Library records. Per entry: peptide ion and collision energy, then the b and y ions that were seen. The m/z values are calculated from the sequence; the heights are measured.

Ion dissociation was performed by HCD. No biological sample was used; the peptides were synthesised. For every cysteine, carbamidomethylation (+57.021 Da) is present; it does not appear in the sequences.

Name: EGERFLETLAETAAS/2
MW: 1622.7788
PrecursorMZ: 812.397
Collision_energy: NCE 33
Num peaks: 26
106.050 5 y(1)+
177.087 21 y(2)+
187.071 4 b(2)+
248.124 4 y(3)+
349.172 6 y(4)+
431.209 5 b(7)++
472.215 6 b(4)+
478.214 3 y(5)+
481.733 51 b(8)++
538.275 47 b(9)++
549.251 1 y(6)+
573.793 50 b(10)++
619.283 6 b(5)+
638.314 15 b(11)++
662.336 1 y(7)+
688.838 16 b(12)++
724.357 4 b(13)++
732.367 29 b(6)+
759.875 2 b(14)++
861.410 46 b(7)+
962.458 81 b(8)+
1075.542 100 b(9)+
1146.579 71 b(10)+
1275.622 47 b(11)+
1376.669 9 b(12)+
1447.706 7 b(13)+

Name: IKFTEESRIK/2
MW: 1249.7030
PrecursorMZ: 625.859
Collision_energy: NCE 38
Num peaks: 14
147.113 13 y(1)+
242.186 15 b(2)+
260.197 3 y(2)+
389.255 9 b(3)+
416.298 2 y(3)+
503.330 23 y(4)+
569.317 9 y(9)++
632.373 13 y(5)+
761.415 21 y(6)+
835.420 5 b(7)+
862.463 61 y(7)+
991.521 13 b(8)+
1009.531 100 y(8)+
1137.626 5 y(9)+

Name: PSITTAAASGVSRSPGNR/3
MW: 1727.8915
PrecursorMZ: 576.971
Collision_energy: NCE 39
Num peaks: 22
175.119 24 y(1)+
185.092 56 b(2)+
298.176 10 b(3)+
399.224 4 b(4)+
443.236 13 y(4)+
465.249 5 y(9)++
508.765 5 y(10)++
530.268 12 y(5)+
544.284 13 y(11)++
579.802 25 y(12)++
615.321 41 y(13)++
643.839 5 b(14)++
665.845 55 y(14)++
713.383 4 b(8)+
716.369 100 y(15)++
772.911 40 y(16)++
773.401 26 y(7)+
816.427 61 y(17)++
956.505 3 b(11)+
1016.523 2 y(10)+
1087.560 1 y(11)+
1229.635 2 y(13)+

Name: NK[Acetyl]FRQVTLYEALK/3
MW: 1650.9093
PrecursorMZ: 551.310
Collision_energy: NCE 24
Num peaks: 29
147.113 3 y(1)+
260.197 2 y(2)+
285.156 22 b(2)+
294.666 2 b(4)++
312.174 1 y(5)++
331.234 2 y(3)+
358.696 13 b(5)++
368.716 1 y(6)++
408.230 11 b(6)++
419.239 3 y(7)++
432.224 2 b(3)+
458.754 13 b(7)++
460.277 3 y(4)+
515.296 3 b(8)++
588.325 2 b(4)+
610.854 9 y(10)++
623.340 20 y(5)+
661.349 3 b(10)++
684.388 100 y(11)++
696.867 1 b(11)++
716.384 7 b(5)+
736.424 18 y(6)+
769.440 12 y(12)++
815.452 4 b(6)+
837.472 28 y(7)+
916.500 3 b(7)+
936.540 3 y(8)+
1029.584 2 b(8)+
1064.599 1 y(9)+

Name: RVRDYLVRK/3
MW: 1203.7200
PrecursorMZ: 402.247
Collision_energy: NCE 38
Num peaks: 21
147.113 8 y(1)+
206.643 23 b(3)++
256.177 21 b(2)+
258.187 2 y(4)++
264.156 100 b(4)++
303.214 9 y(2)+
339.719 2 y(5)++
345.688 30 b(5)++
402.230 43 b(6)++
402.282 26 y(3)+
412.278 4 b(3)+
451.764 17 b(7)++
475.283 3 y(7)++
515.366 24 y(4)+
524.817 10 y(8)++
529.815 4 b(8)++
678.430 14 y(5)+
690.368 1 b(5)+
793.457 4 y(6)+
803.452 3 b(6)+
902.521 1 b(7)+

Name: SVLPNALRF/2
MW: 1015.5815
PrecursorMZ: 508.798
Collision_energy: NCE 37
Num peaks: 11
166.086 2 y(1)+
187.108 43 b(2)+
300.192 2 b(3)+
322.187 3 y(2)+
359.206 28 y(6)++
415.748 1 y(7)++
435.271 4 y(3)+
506.309 12 y(4)+
620.352 28 y(5)+
717.404 100 y(6)+
830.488 17 y(7)+

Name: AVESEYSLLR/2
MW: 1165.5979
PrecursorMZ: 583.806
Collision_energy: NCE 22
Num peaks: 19
171.113 100 b(2)+
175.119 13 y(1)+
288.203 15 y(2)+
300.155 29 b(3)+
387.187 8 b(4)+
390.716 1 y(6)++
401.287 12 y(3)+
488.319 35 y(4)+
498.753 32 y(8)++
516.230 10 b(5)+
548.288 9 y(9)++
651.382 51 y(5)+
679.293 5 b(6)+
766.325 2 b(7)+
780.425 19 y(6)+
867.457 63 y(7)+
879.409 1 b(8)+
992.494 2 b(9)+
996.500 93 y(8)+

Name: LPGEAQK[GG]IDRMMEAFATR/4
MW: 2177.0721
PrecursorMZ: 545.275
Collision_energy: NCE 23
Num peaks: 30
175.119 1 y(1)+
211.144 5 b(2)+
247.640 12 y(4)++
276.167 7 y(2)+
283.158 5 y(5)++
347.204 28 y(3)+
397.208 1 b(4)+
419.725 7 b(7)++
468.245 3 b(5)+
476.267 5 b(8)++
494.272 29 y(4)+
495.583 4 b(12)+++
528.266 3 y(12)+++
533.780 2 b(9)++
538.597 18 b(13)+++
562.276 19 b(14)+++
565.309 18 y(5)+
594.631 3 y(14)+++
596.304 5 b(6)+
611.299 5 b(15)+++
614.284 18 y(10)++
656.652 29 y(16)+++
670.826 20 y(11)++
677.351 4 b(11)++
689.003 100 y(17)+++
694.352 9 y(6)+
742.871 5 b(12)++
791.895 5 y(12)++
807.392 12 b(13)++
842.911 22 b(14)++

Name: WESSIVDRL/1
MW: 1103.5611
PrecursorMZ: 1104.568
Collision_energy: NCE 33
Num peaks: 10
288.203 100 y(2)+
316.129 13 b(2)+
403.161 7 b(3)+
403.230 3 y(3)+
490.193 6 b(4)+
502.298 4 y(4)+
603.277 6 b(5)+
615.382 4 y(5)+
789.446 54 y(7)+
973.474 29 b(8)+

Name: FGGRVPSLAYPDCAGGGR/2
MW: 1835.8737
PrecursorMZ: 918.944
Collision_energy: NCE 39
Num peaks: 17
175.119 34 y(1)+
205.097 14 b(2)+
262.119 11 b(3)+
346.183 12 y(4)+
418.220 60 b(4)+
577.251 100 y(6)+
789.331 47 y(8)+
814.457 7 b(8)+
885.494 19 b(9)+
952.394 14 y(9)+
1023.431 11 y(10)+
1048.557 21 b(10)+
1145.610 8 b(11)+
1223.547 16 y(12)+
1260.637 41 b(12)+
1320.600 76 y(13)+
1419.669 10 y(14)+